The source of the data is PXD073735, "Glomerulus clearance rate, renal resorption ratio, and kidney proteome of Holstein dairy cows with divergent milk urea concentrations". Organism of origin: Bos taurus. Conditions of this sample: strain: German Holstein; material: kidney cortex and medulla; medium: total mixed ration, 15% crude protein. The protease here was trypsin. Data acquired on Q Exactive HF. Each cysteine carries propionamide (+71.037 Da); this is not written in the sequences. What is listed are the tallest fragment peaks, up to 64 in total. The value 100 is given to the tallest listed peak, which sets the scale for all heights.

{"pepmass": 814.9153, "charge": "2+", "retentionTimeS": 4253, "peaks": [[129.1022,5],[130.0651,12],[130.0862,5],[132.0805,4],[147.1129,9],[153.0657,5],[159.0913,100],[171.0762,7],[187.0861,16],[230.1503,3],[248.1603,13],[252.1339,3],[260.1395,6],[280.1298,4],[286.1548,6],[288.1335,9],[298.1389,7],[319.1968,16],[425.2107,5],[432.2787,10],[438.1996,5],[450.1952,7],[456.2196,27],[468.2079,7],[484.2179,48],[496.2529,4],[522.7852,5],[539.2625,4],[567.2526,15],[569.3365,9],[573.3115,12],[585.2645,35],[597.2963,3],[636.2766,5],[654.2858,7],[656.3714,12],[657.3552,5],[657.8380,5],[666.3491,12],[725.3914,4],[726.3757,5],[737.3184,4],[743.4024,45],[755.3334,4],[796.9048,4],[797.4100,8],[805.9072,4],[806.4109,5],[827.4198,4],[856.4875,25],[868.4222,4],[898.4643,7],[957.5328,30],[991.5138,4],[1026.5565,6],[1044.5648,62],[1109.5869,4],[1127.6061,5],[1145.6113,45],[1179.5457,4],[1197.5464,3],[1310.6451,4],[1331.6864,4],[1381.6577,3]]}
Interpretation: [-17.0265]-QSVWTSTISSHLATK (99%)
PTMs: cyclisation to pyroglutamate on the N-terminus
Chemical formula: C72H113N19O24
Calculated mass: 1627.8206 Da
Precursor error: -2.8 ppm
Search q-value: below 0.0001
Source protein: Dihydropteridine reductase (QDPR, Q3T0Z7)
Taxon: Bos taurus
Precursor neutral mass: 1627.816 Da
Order not shown by the fragments: Q1-V3
Ions assigned: y1+ = 147.1129; y2+ = 248.1603; y3+ = 319.1968; y4+ = 432.2787; y5+ = 569.3365; y6+ = 656.3714; y7+ = 743.4024; y8+ = 856.4875; y9+ = 957.5328; y10+ = 1044.5648; y10++ = 522.7852; y11+ = 1145.6113; y11++ = 573.3115; y12+ = 1331.6864; y12++ = 666.3491; b3+ = 298.1389; b4+ = 484.2179; b5+ = 585.2645; b11+ = 1197.5464; b12+ = 1310.6451; b13+ = 1381.6577; y1-H2O+ = 129.1022; y1-NH3+ = 130.0862; y2-H2O+ = 230.1503; y7-H2O+ = 725.3914; y7-NH3+ = 726.3757; y10-H2O+ = 1026.5565; y11-H2O+ = 1127.6061; y12-NH3++ = 657.8380; b3-H2O+ = 280.1298; b5-H2O+ = 567.2526; b6-H2O+ = 654.2858; b7-H2O+ = 755.3334; b8-H2O+ = 868.4222; b11-H2O+ = 1179.5457; a2+ = 171.0762; a4+ = 456.2196; parent-H2O++ = 805.9072; parent-NH3++ = 806.4109; int. WT-CO = 260.1395; int. VW = 286.1548; int. WT = 288.1335; int. ISSH = 425.2107; W immonium = 159.0913